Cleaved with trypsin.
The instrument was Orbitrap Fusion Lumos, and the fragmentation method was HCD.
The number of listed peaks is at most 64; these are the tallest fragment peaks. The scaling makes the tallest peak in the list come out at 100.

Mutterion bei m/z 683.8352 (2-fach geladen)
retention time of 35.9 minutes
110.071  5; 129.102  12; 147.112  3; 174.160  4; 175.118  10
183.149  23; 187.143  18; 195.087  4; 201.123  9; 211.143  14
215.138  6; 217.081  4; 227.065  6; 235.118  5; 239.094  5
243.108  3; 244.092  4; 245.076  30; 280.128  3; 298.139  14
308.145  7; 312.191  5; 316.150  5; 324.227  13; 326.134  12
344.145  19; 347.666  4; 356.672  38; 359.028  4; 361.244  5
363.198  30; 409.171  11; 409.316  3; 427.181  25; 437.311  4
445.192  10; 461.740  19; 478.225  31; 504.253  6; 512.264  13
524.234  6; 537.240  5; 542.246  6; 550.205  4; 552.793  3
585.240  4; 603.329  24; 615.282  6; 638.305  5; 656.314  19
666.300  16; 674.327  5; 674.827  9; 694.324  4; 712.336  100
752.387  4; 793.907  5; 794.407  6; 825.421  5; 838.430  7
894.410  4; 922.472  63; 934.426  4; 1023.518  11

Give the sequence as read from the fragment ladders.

For precursor m/z 683.8352 and charge 2+: neutral mass 1365.656 Da.

y ions read from the C-terminal end; the starting point is water plus a proton (19.018):
y1 175.118: +156.100 = R
y3 363.198: +188.080 = tentatively G + M, or S + T, order unknown
y4 478.225: +115.027 = D
y5 615.282: +137.057 = H
y6 712.336: +97.054 = P
y7 825.421: +113.085 = L/I
y8 922.472: +97.051 = P
y9 1023.518: +101.046 = T
Delta mass, final y ion to intact peptide (MH+): 343.15 = a gap of unknown composition

Starting from a proton (1.007), the b series reads from the N-terminus:
b2 245.076: +244.069 = tentatively D + E, or M(+15.99) + P, order unknown
b3 344.145: +99.069 = V
b4 445.192: +101.047 = T
b5 542.246: +97.054 = P
b7 752.387: +210.141 = tentatively L/I + P, order unknown

Partial sequence: <244.069>VTPLPHD<188.080>R. L is written for L/I.

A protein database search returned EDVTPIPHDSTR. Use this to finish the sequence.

244.069 Da is ED, whose residues add up to 244.070.
188.080 Da is ST, whose residues add up to 188.080.
Its calculated mass is 1365.652 Da, and the precursor gives 1365.656.

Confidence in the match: 99%
Peak assignments: 110.071 imm. H | 175.118 y1 | 183.149 internal-PI-CO | 201.123 internal-VT | 211.143 internal-PI | 217.081 a2 | 227.065 b2-H2O | 235.118 internal-PH | 245.076 b2 | 312.191 internal-TPI | 316.150 a3 | 326.134 b3-H2O | 344.145 b3 | 347.666 y6-H2O++ | 356.672 y6++ | 363.198 y3 | 427.181 b4-H2O | 445.192 b4 | 461.740 y8++ | 478.225 y4 | 512.264 y9++ | 524.234 b5-H2O | 542.246 b5 | 552.793 y10-H2O++ | 615.282 y5 | 674.827 parent-H2O++ | 694.324 y6-H2O | 712.336 y6 | 752.387 b7 | 825.421 y7 | 922.472 y8 | 1023.518 y9